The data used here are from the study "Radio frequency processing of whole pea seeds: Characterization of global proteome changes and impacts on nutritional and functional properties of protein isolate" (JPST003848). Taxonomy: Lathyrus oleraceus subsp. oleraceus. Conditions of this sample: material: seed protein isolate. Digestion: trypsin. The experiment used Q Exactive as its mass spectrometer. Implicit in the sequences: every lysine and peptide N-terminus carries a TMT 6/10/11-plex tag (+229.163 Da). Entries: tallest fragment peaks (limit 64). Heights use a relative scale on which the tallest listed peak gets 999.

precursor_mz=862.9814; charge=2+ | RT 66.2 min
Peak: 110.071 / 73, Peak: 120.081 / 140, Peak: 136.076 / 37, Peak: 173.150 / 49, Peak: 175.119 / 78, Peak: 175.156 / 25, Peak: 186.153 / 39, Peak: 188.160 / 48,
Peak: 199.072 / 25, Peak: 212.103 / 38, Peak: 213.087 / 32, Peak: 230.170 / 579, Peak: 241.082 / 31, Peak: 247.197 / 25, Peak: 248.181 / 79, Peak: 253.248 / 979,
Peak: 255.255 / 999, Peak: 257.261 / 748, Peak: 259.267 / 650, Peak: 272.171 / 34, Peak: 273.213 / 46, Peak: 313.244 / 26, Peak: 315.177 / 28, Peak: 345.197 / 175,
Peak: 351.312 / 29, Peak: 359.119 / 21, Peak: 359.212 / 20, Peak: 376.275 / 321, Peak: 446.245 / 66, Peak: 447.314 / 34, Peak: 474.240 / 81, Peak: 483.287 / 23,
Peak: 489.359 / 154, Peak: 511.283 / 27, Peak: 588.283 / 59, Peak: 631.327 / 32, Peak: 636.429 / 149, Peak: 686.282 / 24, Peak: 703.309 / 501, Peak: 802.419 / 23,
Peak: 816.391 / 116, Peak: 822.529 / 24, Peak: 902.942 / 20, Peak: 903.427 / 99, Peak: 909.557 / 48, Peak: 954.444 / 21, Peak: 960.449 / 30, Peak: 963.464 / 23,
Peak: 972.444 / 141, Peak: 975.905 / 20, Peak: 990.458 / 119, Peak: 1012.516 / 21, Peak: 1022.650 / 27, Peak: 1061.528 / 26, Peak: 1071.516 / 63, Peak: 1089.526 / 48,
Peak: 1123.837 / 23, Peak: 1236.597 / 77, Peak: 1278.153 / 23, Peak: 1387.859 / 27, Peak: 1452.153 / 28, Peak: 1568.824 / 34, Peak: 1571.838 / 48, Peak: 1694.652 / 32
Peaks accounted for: tag ion 230.17, b4+ 703.31, y1+ 376.28, b1+ 345.20, y2+ 489.36, y3+ 636.43, b7-H2O+ 972.44, immonium F 120.08, b7+ 990.46, b5+ 816.39, b6+ 903.43, b2+ 474.24, b9+ 1236.60, a2+ 446.25, b8-H2O+ 1071.52, b3+ 588.28, y6+ 909.56, b8+ 1089.53, y7+ 1022.65, a8+ 1061.53, y5+ 822.53, b4-NH3+ 686.28, END internal 359.12
Candidate: DENDLSSVFLK
P(correct): 0.99
Could also be: none close
Mods: only the fixed ones | Chemical formula: C71[13C]8H127N15[15N]2O25 | Monoisotopic mass: 1723.9398 Da | Matched intensity: 40% | Bonds covered: 10 of 10 | Residues the ladder does not order: none